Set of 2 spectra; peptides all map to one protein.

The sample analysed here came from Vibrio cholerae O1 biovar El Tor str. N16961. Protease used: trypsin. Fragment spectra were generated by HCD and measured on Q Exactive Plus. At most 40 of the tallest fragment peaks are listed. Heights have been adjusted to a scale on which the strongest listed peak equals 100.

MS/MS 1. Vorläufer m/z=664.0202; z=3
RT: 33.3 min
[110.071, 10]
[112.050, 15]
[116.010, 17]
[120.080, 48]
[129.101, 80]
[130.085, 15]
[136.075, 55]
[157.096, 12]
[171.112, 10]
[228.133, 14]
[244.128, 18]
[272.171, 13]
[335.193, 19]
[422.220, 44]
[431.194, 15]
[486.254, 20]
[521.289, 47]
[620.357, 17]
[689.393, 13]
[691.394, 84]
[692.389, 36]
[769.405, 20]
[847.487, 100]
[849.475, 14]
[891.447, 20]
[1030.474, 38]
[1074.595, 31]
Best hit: KDELPSVM(+15.99)GGLGVAVVSTSK (99%)
Ion assignments: y1-H2O+ 129.101, y1-NH3+ 130.085, int. GV 157.096, int. GL 171.112, int. GGL 228.133, b2+ 244.128, y3+ 335.193, y4+ 422.220, int. PSVM(+15.99) 431.194, b4+ 486.254, y5+ 521.289, y6+ 620.357, y7+ 691.394, b7+ 769.405, y9+ 847.487, b10+ 1030.474, y12+ 1074.595

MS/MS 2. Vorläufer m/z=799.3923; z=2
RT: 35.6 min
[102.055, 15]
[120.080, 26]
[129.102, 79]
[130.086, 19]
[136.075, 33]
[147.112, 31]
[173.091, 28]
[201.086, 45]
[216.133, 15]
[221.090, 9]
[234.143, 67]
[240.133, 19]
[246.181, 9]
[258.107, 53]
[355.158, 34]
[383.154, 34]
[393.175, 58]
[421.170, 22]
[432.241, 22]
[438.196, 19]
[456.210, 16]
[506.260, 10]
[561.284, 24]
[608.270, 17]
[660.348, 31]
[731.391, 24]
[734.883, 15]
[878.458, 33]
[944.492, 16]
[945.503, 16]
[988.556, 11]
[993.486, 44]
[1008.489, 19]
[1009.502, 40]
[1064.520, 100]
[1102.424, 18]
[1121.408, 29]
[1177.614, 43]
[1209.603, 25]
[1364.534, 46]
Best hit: AEGYIADFAVEGEVK (99%)
Ion assignments: immonium E 102.055, immonium F 120.080, y1-H2O+ 129.102, y1-NH3+ 130.086, immonium Y 136.075, y1+ 147.112, a2+ 173.091, b2+ 201.086, int. GY 221.090, y2+ 246.181, b3+ 258.107, a4+ 393.175, b4+ 421.170, y4+ 432.241, y5+ 561.284, y6+ 660.348, y7+ 731.391, y8+ 878.458, y9+ 993.486, y10+ 1064.520, y11+ 1177.614

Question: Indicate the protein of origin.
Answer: Small ribosomal subunit protein uS8 (rpsH, Q9KNZ8).

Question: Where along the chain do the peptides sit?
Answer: AEGYIADFAVEGEVK (42-56), KDELPSVMGGLGVAVVSTSK (89-108).

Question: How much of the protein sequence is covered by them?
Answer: 35 of 130 amino acid residues (27%).